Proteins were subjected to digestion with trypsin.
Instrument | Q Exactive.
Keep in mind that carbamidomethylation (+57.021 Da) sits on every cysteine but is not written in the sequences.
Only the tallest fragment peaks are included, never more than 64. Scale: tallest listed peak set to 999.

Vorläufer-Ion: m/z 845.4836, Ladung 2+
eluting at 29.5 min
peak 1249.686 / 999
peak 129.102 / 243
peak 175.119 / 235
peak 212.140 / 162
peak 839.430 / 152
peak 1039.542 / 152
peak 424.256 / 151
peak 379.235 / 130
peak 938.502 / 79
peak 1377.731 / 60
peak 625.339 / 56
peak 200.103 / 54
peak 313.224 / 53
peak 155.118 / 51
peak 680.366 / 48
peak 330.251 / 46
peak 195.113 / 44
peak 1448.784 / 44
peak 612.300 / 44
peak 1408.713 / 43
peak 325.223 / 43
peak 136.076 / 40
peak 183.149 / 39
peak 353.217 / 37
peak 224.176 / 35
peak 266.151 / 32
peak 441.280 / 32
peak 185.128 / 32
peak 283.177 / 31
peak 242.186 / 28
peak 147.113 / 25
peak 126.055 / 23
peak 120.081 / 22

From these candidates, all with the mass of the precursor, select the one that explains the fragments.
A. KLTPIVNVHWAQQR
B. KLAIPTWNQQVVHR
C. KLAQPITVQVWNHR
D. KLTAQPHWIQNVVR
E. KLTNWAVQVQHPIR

Candidate C.

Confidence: 99%
Interpreted peaks: 175.119 y1; 185.128 internal-LA; 200.103 internal-AQ; 224.176 b2-H2O; 242.186 b2; 313.224 b3; 424.256 b4-NH3; 441.280 b4; 612.300 y4; 625.339 y10^2; 680.366 y11-H2O^2; 839.430 y6; 938.502 y7; 1039.542 y8; 1249.686 y10; 1377.731 y11; 1448.784 y12